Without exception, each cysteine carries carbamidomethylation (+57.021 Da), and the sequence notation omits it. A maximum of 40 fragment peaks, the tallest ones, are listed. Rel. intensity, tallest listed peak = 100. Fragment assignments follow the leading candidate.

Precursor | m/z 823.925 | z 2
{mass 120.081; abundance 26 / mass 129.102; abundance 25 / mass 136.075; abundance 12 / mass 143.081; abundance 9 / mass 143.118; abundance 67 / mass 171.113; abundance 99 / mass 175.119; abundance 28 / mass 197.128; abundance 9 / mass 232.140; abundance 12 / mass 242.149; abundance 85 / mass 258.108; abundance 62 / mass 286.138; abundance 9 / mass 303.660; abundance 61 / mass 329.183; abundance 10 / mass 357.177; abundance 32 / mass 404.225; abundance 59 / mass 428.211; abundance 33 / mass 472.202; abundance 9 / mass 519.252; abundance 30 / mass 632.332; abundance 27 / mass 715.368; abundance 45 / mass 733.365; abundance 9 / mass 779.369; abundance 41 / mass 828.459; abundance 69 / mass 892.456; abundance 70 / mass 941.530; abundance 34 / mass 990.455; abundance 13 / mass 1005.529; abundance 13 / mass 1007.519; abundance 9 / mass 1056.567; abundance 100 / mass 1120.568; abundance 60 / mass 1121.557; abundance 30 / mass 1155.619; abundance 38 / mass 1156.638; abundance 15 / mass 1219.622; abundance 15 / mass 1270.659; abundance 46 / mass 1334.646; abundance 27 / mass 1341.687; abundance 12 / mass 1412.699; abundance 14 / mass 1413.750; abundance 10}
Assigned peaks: 1056.57: y10-CH4SO | 171.11: b2 | 242.15: b3 | 892.46: y8 | 828.46: y8-CH4SO | 143.12: a2 | 258.11: AAD internal | 1120.57: y10 | 404.23: y4 | 1270.66: y12-CH4SO | 715.37: y7-CH4SO | 779.37: y7 | 428.21: b5 | 357.18: VAAD internal | 519.25: y5 | 175.12: y1 | 1334.65: y12 | 632.33: y6 | 1219.62: y11 | 1005.53: y9 | 232.14: y2 | 286.14: ADV internal | 143.08: AA internal
Suggested sequence: AVAADVDILM(ox)IDTAGR (high)
Formula: C69H119N19O25S; Theoretical neutral mass: 1645.8345 Da; Explained intensity: 75%; Cleavages seen: 13 of 15; Source protein: Signal recognition particle receptor FtsY (ftsY, Q8CWX8); Protein positions: 372-387; Organism: Streptococcus mutans; Observed mass: 1645.835 Da

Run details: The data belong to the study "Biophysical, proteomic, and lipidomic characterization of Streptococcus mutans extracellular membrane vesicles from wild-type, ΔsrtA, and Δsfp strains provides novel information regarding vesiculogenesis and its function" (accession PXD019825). The material is from Streptococcus mutans serotype C. Bligh and Dyer protein extraction, trypsin/Lys-C digestion, nanoLC on C18 with a 260 min gradient, Q Exactive HF Orbitrap, label-free, data-dependent acquisition. Conditions of this sample: material: cytoplasmic membrane; medium: Terleckyj defined medium; genotype: wild type. Digestion was done with trypsin. Instrument of acquisition: Q Exactive HF.